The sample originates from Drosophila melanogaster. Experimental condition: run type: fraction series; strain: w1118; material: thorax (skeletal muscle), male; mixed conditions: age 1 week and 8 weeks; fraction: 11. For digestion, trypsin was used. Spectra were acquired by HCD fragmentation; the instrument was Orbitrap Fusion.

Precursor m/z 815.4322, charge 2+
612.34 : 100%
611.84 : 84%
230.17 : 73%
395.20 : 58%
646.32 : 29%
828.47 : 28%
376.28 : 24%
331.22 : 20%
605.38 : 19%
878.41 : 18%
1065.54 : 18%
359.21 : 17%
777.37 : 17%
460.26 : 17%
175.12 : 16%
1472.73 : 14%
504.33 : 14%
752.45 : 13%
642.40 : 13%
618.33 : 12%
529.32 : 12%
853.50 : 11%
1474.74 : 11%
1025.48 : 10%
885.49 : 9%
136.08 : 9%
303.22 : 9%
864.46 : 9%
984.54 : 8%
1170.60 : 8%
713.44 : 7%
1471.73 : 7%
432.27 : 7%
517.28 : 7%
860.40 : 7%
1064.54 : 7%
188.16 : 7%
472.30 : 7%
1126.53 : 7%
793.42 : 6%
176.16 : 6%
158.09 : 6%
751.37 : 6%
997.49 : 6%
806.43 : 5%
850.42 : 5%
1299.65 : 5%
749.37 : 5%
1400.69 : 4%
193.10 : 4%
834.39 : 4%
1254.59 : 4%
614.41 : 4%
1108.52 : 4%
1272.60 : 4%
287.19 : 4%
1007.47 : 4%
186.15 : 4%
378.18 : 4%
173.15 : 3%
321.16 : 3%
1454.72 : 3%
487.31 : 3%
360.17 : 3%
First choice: [+229.1629]-TEGEMTFTQK[+229.1629] [0.99]
Chemical formula: C65[13C]8H118N14[15N]2O23S; Theoretical neutral mass: 1628.8486 Da; Error: +0.8 ppm; Intensity explained: 42%; Backbone bonds with an ion: 9 of 9; Protein: SAXO downstream of blistered (Sdb, A1Z9M5); Position in protein: 3386-3395; Precursor neutral mass: 1628.850 Da; Residues whose order the peaks leave open: none
What each peak is: {"tag ion": 230.17, "b4": 646.32, "y1": 376.28, "b1": 331.22, "y3": 605.38, "b6": 878.41, "b5": 777.37, "b2": 460.26, "y2": 504.33, "y4": 752.45, "a4": 618.33, "y5": 853.50, "b7": 1025.48, "a1": 303.22, "y6": 984.54, "y8": 1170.60, "a2": 432.27, "b3": 517.28, "b6-H2O": 860.40, "b8": 1126.53, "a7": 997.49, "prec-H2O^2": 806.43, "a6": 850.42, "y9": 1299.65, "a5": 749.37, "b9": 1254.59, "b8-H2O": 1108.52, "b7-H2O": 1007.47, "y2-NH3": 487.31}